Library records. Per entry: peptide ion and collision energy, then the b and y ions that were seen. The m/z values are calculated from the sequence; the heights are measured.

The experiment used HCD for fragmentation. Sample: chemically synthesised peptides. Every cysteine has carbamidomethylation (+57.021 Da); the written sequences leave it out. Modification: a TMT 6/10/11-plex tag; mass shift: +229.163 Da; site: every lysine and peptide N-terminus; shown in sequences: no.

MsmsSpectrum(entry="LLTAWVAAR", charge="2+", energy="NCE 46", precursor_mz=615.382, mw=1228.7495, peak_list=[(175.12,90,"y(1)+"),(246.16,12,"y(2)+"),(317.19,14,"y(3)+"),(343.25,65,"b(1)+"),(416.26,11,"y(4)+"),(444.26,10,"y(8)++"),(456.34,37,"b(2)+"),(557.39,62,"b(3)+"),(602.34,10,"y(5)+"),(628.42,100,"b(4)+"),(673.38,13,"y(6)+"),(774.43,14,"y(7)+"),(814.50,31,"b(5)+"),(887.51,18,"y(8)+"),(913.57,5,"b(6)+"),(984.61,2,"b(7)+")])

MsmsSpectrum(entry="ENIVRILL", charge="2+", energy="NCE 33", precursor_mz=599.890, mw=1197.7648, peak_list=[(132.10,4,"y(1)+"),(245.19,20,"y(2)+"),(359.21,29,"b(1)+"),(421.26,100,"b(5)++"),(473.26,15,"b(2)+"),(477.80,33,"b(6)++"),(514.37,10,"y(4)+"),(534.34,90,"b(7)++"),(586.34,60,"b(3)+"),(613.44,13,"y(5)+"),(685.41,19,"b(4)+"),(726.52,7,"y(6)+"),(840.57,28,"y(7)+")])

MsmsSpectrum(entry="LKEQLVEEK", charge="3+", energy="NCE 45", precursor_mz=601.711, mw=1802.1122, peak_list=[(343.25,41,"b(1)+"),(350.76,15,"b(2)++"),(376.28,80,"y(1)+"),(415.28,68,"b(3)++"),(479.31,100,"b(4)++"),(505.32,44,"y(2)+"),(535.85,47,"b(5)++"),(585.39,16,"b(6)++"),(634.36,55,"y(3)+"),(649.91,4,"b(7)++"),(700.51,10,"b(2)+"),(714.43,6,"b(8)++"),(733.43,37,"y(4)+"),(829.55,19,"b(3)+"),(846.51,18,"y(5)+"),(957.61,23,"b(4)+"),(974.57,7,"y(6)+"),(1070.70,11,"b(5)+"),(1103.61,10,"y(7)+"),(1298.81,5,"b(7)+")])

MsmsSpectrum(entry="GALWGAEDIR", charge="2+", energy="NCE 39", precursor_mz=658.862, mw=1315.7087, peak_list=[(175.12,20,"y(1)+"),(287.19,6,"b(1)+"),(288.20,100,"y(2)+"),(358.23,15,"b(2)+"),(403.23,3,"y(3)+"),(471.31,17,"b(3)+"),(657.39,6,"b(4)+"),(660.33,2,"y(6)+"),(714.41,7,"b(5)+"),(785.45,4,"b(6)+"),(846.41,2,"y(7)+"),(914.49,2,"b(7)+"),(959.49,1,"y(8)+"),(1029.52,13,"b(8)+"),(1030.53,6,"y(9)+")])

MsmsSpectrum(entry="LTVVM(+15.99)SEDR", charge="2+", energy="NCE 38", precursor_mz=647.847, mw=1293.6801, peak_list=[(175.12,100,"y(1)+"),(290.15,64,"y(2)+"),(343.25,43,"b(1)+"),(419.19,7,"y(3)+"),(444.30,35,"b(2)+"),(506.22,10,"y(4)+"),(543.37,50,"b(3)+"),(642.44,45,"b(4)+"),(653.26,2,"y(5)+"),(789.47,3,"b(5)+"),(876.51,3,"b(6)+"),(952.44,4,"y(8)+"),(1120.58,2,"b(8)+")])

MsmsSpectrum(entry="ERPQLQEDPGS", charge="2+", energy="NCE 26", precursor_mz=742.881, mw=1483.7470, peak_list=[(260.12,10,"y(3)+"),(375.15,1,"y(4)+"),(491.29,1,"b(6)++"),(515.31,2,"b(2)+"),(555.81,3,"b(7)++"),(613.32,100,"b(8)++"),(661.85,2,"b(9)++"),(690.36,3,"b(10)++"),(1225.64,3,"b(8)+")])

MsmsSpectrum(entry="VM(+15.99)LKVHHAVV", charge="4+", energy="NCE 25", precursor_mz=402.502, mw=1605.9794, peak_list=[(118.09,18,"y(1)+"),(217.15,2,"y(2)+"),(329.24,2,"b(1)+"),(394.92,2,"b(6)+++"),(440.61,59,"b(7)+++"),(464.28,100,"b(8)+++"),(473.81,3,"b(4)++"),(497.31,33,"b(9)+++"),(523.35,5,"b(5)++"),(591.88,32,"b(6)++"),(660.40,1,"b(7)++")])

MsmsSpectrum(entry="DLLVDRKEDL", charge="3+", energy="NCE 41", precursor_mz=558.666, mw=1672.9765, peak_list=[(132.10,6,"y(1)+"),(247.13,5,"y(2)+"),(345.20,77,"b(1)+"),(445.27,58,"y(5)++"),(458.28,94,"b(2)+"),(471.28,16,"b(6)++"),(502.78,3,"y(6)++"),(552.32,12,"y(7)++"),(571.37,100,"b(3)+"),(608.86,32,"y(8)++"),(665.40,52,"y(9)++"),(670.43,24,"b(4)+"),(733.43,19,"y(4)+"),(785.46,41,"b(5)+"),(941.56,3,"b(6)+")])